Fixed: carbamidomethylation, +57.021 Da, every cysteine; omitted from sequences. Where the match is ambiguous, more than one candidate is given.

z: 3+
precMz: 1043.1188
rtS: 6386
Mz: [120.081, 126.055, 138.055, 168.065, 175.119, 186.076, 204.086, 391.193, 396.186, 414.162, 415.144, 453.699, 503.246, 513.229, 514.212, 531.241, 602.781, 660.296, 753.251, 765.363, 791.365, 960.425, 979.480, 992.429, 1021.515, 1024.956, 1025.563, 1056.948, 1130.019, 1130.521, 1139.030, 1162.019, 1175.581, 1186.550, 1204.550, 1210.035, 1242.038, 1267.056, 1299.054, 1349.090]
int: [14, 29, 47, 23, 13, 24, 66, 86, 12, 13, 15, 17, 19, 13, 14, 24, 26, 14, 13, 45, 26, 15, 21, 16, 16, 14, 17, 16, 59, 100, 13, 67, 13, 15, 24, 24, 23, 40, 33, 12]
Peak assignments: 391.193 y3 +SRE, 791.365 y6 +RED, 396.186 y6(2+), 453.699 y7(2+) +D, 1204.550 y10 +VQA, 602.781 y10(2+), 660.296 y11(2+) +D, 765.363 y13(2+) +PL, 992.429 y16(2+) +CFM(ox), 1056.948 y17(2+) +E, 1162.019 y19(2+) +PI, 1242.038 y20(2+) +C, 1299.054 y21(2+) +N, 531.241 b5, 1186.550 y10-H2O, 960.425 y16-CH4SO(2+), 1024.956 y17-CH4SO(2+), 1130.019 y19-CH4SO(2+), 1210.035 y20-CH4SO(2+), 1267.056 y21-CH4SO(2+), 414.162 b4-H2O, 415.144 b4-NH3, 513.229 b5-H2O, 514.212 b5-NH3, 503.246 a5, 120.081 F immonium, 1130.521 y19-CH4SO(2+) 13C
Best hit: TN(deam)TNVNCPIECFM(ox)PLDVQADREDSRE
Confidence: 75%
Other contenders: TNTN(deam)VNCPIECFM(ox)PLDVQADREDSRE - 10%; none of these - 15%
These differ only in where the modification sits.
Source protein: Fibronectin (FN1, P02751)
Residues: 2452-2477
Organism: Homo sapiens

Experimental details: This sample is of Homo sapiens origin. Recorded for this sample: material: intervertebral disc; extract: 4M guanidine hydrochloride extract, tryptic peptides; fraction: high pH reversed-phase fraction 2. Enzyme: trypsin. Fragmentation was carried out by HCD, with Orbitrap Fusion Lumos as the instrument.